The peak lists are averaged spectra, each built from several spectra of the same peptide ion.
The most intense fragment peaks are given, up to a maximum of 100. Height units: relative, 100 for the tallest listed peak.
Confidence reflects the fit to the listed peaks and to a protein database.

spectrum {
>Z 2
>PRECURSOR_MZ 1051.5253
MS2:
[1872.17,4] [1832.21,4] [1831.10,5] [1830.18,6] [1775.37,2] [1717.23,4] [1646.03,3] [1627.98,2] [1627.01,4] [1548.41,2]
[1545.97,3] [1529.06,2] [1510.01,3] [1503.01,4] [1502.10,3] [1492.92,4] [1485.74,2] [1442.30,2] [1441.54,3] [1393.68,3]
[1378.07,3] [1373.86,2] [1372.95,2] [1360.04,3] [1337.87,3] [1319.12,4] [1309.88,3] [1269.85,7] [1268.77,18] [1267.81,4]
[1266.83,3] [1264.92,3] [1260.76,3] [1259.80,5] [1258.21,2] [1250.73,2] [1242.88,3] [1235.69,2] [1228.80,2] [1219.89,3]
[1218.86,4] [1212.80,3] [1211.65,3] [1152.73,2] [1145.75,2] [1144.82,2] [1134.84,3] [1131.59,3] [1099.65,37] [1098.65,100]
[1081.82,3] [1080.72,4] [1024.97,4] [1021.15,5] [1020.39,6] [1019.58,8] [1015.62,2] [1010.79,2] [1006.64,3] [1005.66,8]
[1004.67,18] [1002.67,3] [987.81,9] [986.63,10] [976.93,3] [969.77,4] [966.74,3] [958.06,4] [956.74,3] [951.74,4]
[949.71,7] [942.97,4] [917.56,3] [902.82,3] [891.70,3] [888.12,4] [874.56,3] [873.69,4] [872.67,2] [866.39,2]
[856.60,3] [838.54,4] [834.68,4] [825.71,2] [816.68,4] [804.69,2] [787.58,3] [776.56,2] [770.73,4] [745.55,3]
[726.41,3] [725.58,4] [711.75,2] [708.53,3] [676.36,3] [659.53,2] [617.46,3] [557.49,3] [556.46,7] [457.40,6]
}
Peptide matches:
1. AGELSAAEIDN[Deamidated]LM[Oxidation]TIVANPR [probable]
Elemental formula: C88H148N24O33S; Calculated monoisotopic mass: 2101.0361 Da; Matched intensity: 6%; Protein: Small ribosomal subunit protein uS13z/uS13y/uS13x (RPS18A, P34788); Location: 56-75; Protein's organism: Arabidopsis thaliana
Peak assignments: 457.40 y4; 556.46 y5; 557.49 y5+i; 770.73 y7; 917.56 y8; 1503.01 y13; 1627.01 y15-H2O; 1646.03 b16

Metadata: The biological material was derived from Arabidopsis thaliana. Fragmentation technique: CID. Expect fragment mass errors of up to 0.5 m/z.